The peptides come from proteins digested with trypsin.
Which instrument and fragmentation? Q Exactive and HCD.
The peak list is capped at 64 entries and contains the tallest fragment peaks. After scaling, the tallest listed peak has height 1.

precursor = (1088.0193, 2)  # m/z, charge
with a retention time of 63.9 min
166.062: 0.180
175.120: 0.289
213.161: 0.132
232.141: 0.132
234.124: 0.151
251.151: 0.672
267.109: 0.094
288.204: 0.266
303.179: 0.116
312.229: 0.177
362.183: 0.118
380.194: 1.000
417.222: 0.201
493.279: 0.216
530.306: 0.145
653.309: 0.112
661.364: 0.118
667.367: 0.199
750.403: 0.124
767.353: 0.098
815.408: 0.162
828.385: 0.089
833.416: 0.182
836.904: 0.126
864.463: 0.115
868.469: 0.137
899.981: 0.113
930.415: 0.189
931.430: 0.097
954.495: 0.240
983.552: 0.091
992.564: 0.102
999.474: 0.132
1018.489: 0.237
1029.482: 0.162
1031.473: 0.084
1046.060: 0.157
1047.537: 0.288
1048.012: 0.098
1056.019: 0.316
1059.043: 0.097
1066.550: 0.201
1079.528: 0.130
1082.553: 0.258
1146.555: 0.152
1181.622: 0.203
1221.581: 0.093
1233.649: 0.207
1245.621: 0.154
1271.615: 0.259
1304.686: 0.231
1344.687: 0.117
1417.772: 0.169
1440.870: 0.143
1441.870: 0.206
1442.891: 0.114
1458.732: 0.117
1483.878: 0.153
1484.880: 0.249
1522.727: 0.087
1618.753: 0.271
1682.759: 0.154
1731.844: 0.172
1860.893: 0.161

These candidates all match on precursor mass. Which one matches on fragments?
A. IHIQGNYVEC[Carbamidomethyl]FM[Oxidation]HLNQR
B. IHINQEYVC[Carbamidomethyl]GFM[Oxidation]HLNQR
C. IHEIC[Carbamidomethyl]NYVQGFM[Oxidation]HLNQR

Answer: C (IHEIC[Carbamidomethyl]NYVQGFM[Oxidation]HLNQR). Counting the matched b and y ions gives 7 for A, 8 for B and 18 for C.

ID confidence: 99%
Peak annotations: 175.120 y_1+, 303.179 y_2+, 417.222 y_3+, 530.306 y_4+, 667.367 y_5+, 1018.489 y_8+, 1146.555 y_9+, 1245.621 y_10+, 1522.727 y_12+, 1682.759 y_13+, 1031.473 y_16++, 251.151 b_2+, 380.194 b_3+, 493.279 b_4+, 653.309 b_5+, 767.353 b_6+, 930.415 b_7+, 1029.482 b_8+, 750.403 y_6-CH4SO+, 954.495 y_8-CH4SO+, 1082.553 y_9-CH4SO+, 1181.622 y_10-CH4SO+, 1344.687 y_11-CH4SO+, 1458.732 y_12-CH4SO+, 1618.753 y_13-CH4SO+, 1731.844 y_14-CH4SO+, 1860.893 y_15-CH4SO+, 999.474 y_16-CH4SO++, 362.183 b_3-H2O+, 1056.019 parent-CH4SO++